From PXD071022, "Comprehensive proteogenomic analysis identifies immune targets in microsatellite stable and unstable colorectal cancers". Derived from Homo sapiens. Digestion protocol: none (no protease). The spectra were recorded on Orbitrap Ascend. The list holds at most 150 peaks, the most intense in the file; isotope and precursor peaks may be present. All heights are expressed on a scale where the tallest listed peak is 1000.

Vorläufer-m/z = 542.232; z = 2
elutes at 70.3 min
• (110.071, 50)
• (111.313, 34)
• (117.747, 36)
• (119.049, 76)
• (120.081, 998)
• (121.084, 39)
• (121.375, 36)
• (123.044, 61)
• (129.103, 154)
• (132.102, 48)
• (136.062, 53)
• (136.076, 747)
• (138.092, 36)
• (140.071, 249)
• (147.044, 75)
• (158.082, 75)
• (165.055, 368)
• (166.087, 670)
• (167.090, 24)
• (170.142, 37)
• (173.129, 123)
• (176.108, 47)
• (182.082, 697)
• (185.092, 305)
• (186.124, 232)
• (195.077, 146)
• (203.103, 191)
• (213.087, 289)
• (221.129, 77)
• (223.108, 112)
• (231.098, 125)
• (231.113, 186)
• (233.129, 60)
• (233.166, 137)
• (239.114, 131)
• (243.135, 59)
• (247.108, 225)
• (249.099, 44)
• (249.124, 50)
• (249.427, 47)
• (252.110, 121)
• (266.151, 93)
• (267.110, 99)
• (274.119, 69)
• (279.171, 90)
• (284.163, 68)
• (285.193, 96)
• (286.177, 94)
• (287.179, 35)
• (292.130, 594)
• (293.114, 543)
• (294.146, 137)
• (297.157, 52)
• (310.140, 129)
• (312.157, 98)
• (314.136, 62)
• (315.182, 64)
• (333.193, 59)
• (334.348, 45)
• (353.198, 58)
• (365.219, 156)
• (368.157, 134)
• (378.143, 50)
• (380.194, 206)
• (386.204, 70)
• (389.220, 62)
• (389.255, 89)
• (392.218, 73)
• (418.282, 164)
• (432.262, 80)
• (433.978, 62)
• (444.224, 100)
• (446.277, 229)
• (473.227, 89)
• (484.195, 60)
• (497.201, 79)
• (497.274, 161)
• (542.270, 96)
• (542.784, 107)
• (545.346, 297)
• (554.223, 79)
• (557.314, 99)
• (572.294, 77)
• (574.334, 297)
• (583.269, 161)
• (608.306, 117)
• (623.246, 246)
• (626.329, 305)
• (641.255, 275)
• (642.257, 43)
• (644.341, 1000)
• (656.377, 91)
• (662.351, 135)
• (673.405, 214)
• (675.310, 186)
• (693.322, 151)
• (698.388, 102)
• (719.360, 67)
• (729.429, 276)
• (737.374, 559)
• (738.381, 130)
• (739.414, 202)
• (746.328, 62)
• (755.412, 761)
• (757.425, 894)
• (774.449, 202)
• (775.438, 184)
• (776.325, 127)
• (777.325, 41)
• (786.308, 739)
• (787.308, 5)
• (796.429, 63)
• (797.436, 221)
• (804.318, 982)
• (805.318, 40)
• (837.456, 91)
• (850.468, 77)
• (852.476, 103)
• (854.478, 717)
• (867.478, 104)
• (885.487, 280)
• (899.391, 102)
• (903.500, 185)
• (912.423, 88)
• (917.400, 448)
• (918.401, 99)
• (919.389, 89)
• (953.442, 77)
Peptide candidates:
#1 NHTMVYDGF (prob. 0.90)
Mods: none
Monoisotopic mass: 1082.4491 Da
Intensity explained: 13%
Bonds covered: 6 of 8
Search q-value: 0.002
Observed mass: 1082.449 Da
Marked peaks:
y1	166.087
y2	223.108
b2	252.110
b4	484.195
b5	583.269
b6	746.328
Imm-H	110.071
Imm-F	120.081
Imm-Y	136.076
Imm-F+i	121.084
y1+i	167.090
Likely co-fragmented peptide: ETVGKFIQY, charge 2, m/z 542.79; its peaks: y1 182.082, b2 231.098, y2 310.140, b6 662.351, y5 698.388, y6 755.412, b7 775.438, y7 854.478, b8 903.500